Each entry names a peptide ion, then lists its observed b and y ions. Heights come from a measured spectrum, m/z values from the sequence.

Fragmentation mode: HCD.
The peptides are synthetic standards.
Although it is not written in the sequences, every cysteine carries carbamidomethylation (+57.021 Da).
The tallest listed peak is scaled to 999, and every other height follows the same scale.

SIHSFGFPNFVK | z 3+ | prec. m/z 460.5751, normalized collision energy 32
147.11 [150] <y1>;
201.12 [20] <b2>;
246.18 [100] <y2>;
302.68 [490] <y5²⁺>;
338.18 [160] <b3>;
376.21 [10] <y6²⁺>;
393.25 [150] <y3>;
425.21 [90] <b4>;
437.22 [20] <b8²⁺>;
507.29 [240] <y4>;
572.28 [30] <b5>;
604.35 [999] <y5>;
629.30 [400] <b6>;
751.41 [10] <y6>;
776.37 [60] <b7>;
808.44 [20] <y7>

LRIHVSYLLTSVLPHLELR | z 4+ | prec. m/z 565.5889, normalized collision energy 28
175.12 [81] <y1>;
260.67 [122] <b4²⁺>;
288.20 [135] <y2>;
310.21 [189] <b5²⁺>;
334.20 [81] <y5²⁺>;
353.72 [405] <b6²⁺>;
382.72 [432] <y6²⁺>;
417.25 [67] <y3>;
435.25 [459] <b7²⁺>;
439.27 [189] <y7²⁺>;
488.80 [108] <y8²⁺>;
491.80 [594] <b8²⁺>;
520.34 [405] <b4>;
530.33 [122] <y4>;
532.32 [243] <y9²⁺>;
548.34 [203] <b9²⁺>;
582.84 [661] <y10²⁺>;
598.86 [108] <b10²⁺>;
619.40 [95] <b5>;
639.38 [500] <y11²⁺>;
642.38 [27] <b11²⁺>;
667.39 [81] <y5>;
695.92 [189] <y12²⁺>;
706.44 [95] <b6>;
748.45 [27] <b13²⁺>;
764.44 [999] <y6>;
777.46 [81] <y13²⁺>;
820.97 [95] <y14²⁺>;
869.50 [230] <b7>;
870.51 [108] <y15²⁺>;
877.53 [216] <y7>;
976.59 [54] <y8>;
982.58 [135] <b8>;
1063.63 [95] <y9>;
1095.67 [27] <b9>;
1164.67 [67] <y10>

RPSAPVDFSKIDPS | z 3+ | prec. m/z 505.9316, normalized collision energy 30
203.10 [210] <y2>;
254.16 [30] <b2>;
255.15 [210] <b5²⁺>;
318.13 [30] <y3>;
341.19 [10] <b3>;
362.19 [40] <b7²⁺>;
397.21 [30] <y7²⁺>;
412.23 [999] <b4>;
479.24 [20] <b9²⁺>;
509.28 [20] <b5>;
559.31 [50] <y5>;
599.83 [40] <b11²⁺>;
608.35 [150] <b6>;
646.34 [190] <y6>;
657.35 [240] <b12²⁺>;
705.87 [20] <b13²⁺>;
723.38 [290] <b7>;
793.41 [90] <y7>;
870.45 [30] <b8>;
908.44 [130] <y8>;
957.48 [40] <b9>

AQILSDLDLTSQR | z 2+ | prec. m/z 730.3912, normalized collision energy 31
175.12 [240] <y1>;
200.10 [999] <b2>;
313.19 [519] <b3>;
390.21 [80] <y3>;
491.26 [120] <y4>;
604.34 [200] <y5>;
719.37 [200] <y6>;
832.45 [200] <y7>;
947.48 [200] <y8>;
1034.51 [759] <y9>;
1147.60 [559] <y10>;
1260.68 [320] <y11>

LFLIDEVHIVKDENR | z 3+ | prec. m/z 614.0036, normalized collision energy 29
175.12 [20] <y1>;
261.16 [509] <b2>;
289.16 [70] <y2>;
374.24 [120] <b3>;
418.20 [80] <y3>;
505.77 [120] <y8²⁺>;
533.23 [50] <y4>;
555.31 [70] <y9²⁺>;
619.83 [100] <y10²⁺>;
661.33 [80] <y5>;
677.34 [460] <y11²⁺>;
733.88 [599] <y12²⁺>;
760.39 [140] <y6>;
790.43 [999] <y13²⁺>;
863.96 [210] <y14²⁺>;
873.48 [90] <y7>;
967.52 [10] <b8>;
1010.54 [90] <y8>;
1109.61 [20] <y9>;
1353.68 [20] <y11>

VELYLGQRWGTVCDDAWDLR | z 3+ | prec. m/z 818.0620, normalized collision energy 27
175.12 [40] <y1>;
229.12 [699] <b2>;
288.20 [320] <y2>;
342.20 [400] <b3>;
388.19 [30] <y6²⁺>;
403.23 [30] <y3>;
505.27 [140] <b4>;
525.72 [50] <y8²⁺>;
575.25 [30] <y9²⁺>;
589.31 [70] <y4>;
601.82 [10] <b10²⁺>;
618.35 [60] <b5>;
652.34 [20] <b11²⁺>;
660.35 [140] <y5>;
747.33 [20] <y12²⁺>;
775.37 [110] <y6>;
803.43 [20] <b7>;
825.38 [70] <y13²⁺>;
889.41 [110] <y14²⁺>;
890.40 [150] <y7>;
917.92 [999] <y15²⁺>;
959.53 [60] <b8>;
974.46 [739] <y16²⁺>;
1050.43 [200] <y8>;
1055.99 [519] <y17²⁺>;
1112.53 [549] <y18²⁺>;
1149.50 [50] <y9>;
1177.06 [70] <y19²⁺>;
1202.63 [20] <b10>;
1250.55 [20] <y10>;
1303.68 [40] <b11>;
1307.57 [30] <y11>;
1402.75 [30] <b12>;
1493.65 [20] <y12>

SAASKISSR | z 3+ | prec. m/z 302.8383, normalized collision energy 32
159.08 [200] <b2>;
175.12 [969] <y1>;
262.15 [80] <y2>;
295.68 [80] <y5²⁺>;
339.20 [40] <y6²⁺>;
349.18 [709] <y3>;
374.72 [30] <y7²⁺>;
445.24 [40] <b5>;
462.27 [999] <y4>;
590.36 [200] <y5>;
677.39 [170] <y6>

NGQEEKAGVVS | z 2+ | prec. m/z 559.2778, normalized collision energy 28
106.05 [150] <y1>;
172.07 [90] <b2>;
205.12 [699] <y2>;
300.13 [260] <b3>;
304.19 [20] <y3>;
407.69 [50] <b8²⁺>;
429.17 [90] <b4>;
457.22 [160] <b9²⁺>;
473.75 [110] <y9²⁺>;
506.76 [100] <b10²⁺>;
558.22 [110] <b5>;
560.34 [80] <y6>;
686.31 [30] <b6>;
689.38 [180] <y7>;
757.35 [20] <b7>;
814.37 [230] <b8>;
818.43 [410] <y8>;
913.44 [999] <b9>;
1003.51 [30] <y10>;
1012.51 [80] <b10>

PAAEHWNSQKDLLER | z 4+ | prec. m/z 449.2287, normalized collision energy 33
169.10 [170] <b2>;
175.12 [400] <y1>;
240.13 [250] <b3>;
253.62 [80] <b5²⁺>;
304.16 [330] <y2>;
346.66 [50] <b6²⁺>;
369.18 [220] <b4>;
387.23 [60] <y6²⁺>;
403.68 [140] <b7²⁺>;
417.25 [689] <y3>;
422.20 [90] <b11³⁺>;
447.20 [80] <b8²⁺>;
475.91 [120] <y11³⁺>;
494.77 [60] <y8²⁺>;
506.24 [280] <b5>;
530.33 [909] <y4>;
542.61 [80] <y13³⁺>;
551.80 [130] <y9²⁺>;
566.28 [110] <y14³⁺>;
632.79 [20] <b11²⁺>;
644.84 [140] <y10²⁺>;
645.36 [999] <y5>;
692.32 [40] <b6>;
713.37 [60] <y11²⁺>;
773.45 [260] <y6>;
806.36 [20] <b7>;
901.51 [50] <y7>;
988.54 [60] <y8>;
1102.59 [50] <y9>;
1288.66 [20] <y10>

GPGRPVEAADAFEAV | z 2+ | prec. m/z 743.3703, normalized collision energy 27
118.09 [130] <y1>;
155.08 [10] <b2>;
189.12 [260] <y2>;
318.17 [110] <y3>;
368.20 [90] <b4>;
418.22 [40] <b9²⁺>;
465.23 [60] <y4>;
475.74 [280] <b10²⁺>;
511.26 [739] <b11²⁺>;
564.33 [90] <b6>;
584.79 [579] <b12²⁺>;
649.31 [999] <b13²⁺>;
684.83 [490] <b14²⁺>;
693.37 [200] <b7>;
714.86 [10] <y14²⁺>;
764.40 [140] <b8>;
835.44 [170] <b9>;
950.47 [260] <b10>;
1021.51 [519] <b11>;
1168.57 [330] <b12>;
1297.62 [200] <b13>;
1368.65 [20] <b14>

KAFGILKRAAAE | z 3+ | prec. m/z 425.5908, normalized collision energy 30
148.06 [579] <y1>;
200.14 [40] <b2>;
219.10 [140] <y2>;
323.19 [40] <y6²⁺>;
379.73 [110] <y7²⁺>;
404.23 [100] <b4>;
436.27 [50] <y8²⁺>;
464.78 [340] <y9²⁺>;
493.32 [30] <b9²⁺>;
517.27 [130] <y5>;
528.84 [130] <b10²⁺>;
538.32 [549] <y10²⁺>;
564.36 [190] <b11²⁺>;
573.84 [999] <y11²⁺>;
630.40 [20] <b6>;
645.37 [400] <y6>;
758.45 [310] <y7>;
871.54 [20] <y8>;
928.56 [240] <y9>

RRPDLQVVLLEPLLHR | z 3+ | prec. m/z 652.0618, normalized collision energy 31
175.12 [571] <y1>;
263.15 [999] <b4²⁺>;
383.72 [428] <b6²⁺>;
433.25 [428] <b7²⁺>;
482.79 [714] <b8²⁺>;
539.33 [714] <b9²⁺>;
595.87 [285] <b10²⁺>;
635.40 [856] <y5>;
660.39 [856] <b11²⁺>;
764.44 [285] <y6>;
765.46 [143] <b13²⁺>;
877.53 [428] <y7>;
990.61 [285] <y8>;
1429.89 [143] <y12>